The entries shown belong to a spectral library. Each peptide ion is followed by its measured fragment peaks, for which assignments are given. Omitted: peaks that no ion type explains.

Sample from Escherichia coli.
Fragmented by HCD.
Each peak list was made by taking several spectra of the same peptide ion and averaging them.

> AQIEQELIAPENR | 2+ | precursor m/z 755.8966
mass:101.071 y:14 id:imm Q
mass:102.055 y:13 id:imm E
mass:169.097 y:9 id:internal AP
mass:175.119 y:38 id:y1
mass:183.077 y:26 id:b2-NH3
mass:200.103 y:100 id:b2
mass:226.083 y:9 id:internal EN-H2O
mass:244.093 y:15 id:internal EN
mass:289.162 y:23 id:y2
mass:313.187 y:17 id:b3
mass:369.141 y:12 id:internal EQE-H2O
mass:387.151 y:11 id:internal EQE
mass:498.231 y:22 id:y4-NH3
mass:515.259 y:57 id:y4
mass:569.270 y:9 id:y5-NH3
mass:586.296 y:66 id:y5
mass:699.382 y:38 id:y6
mass:812.463 y:35 id:y7
mass:941.506 y:29 id:y8
mass:1052.542 y:9 id:y9-NH3
mass:1069.564 y:29 id:y9
mass:1198.607 y:35 id:y10
mass:1311.692 y:20 id:y11
Match confidence: 0.99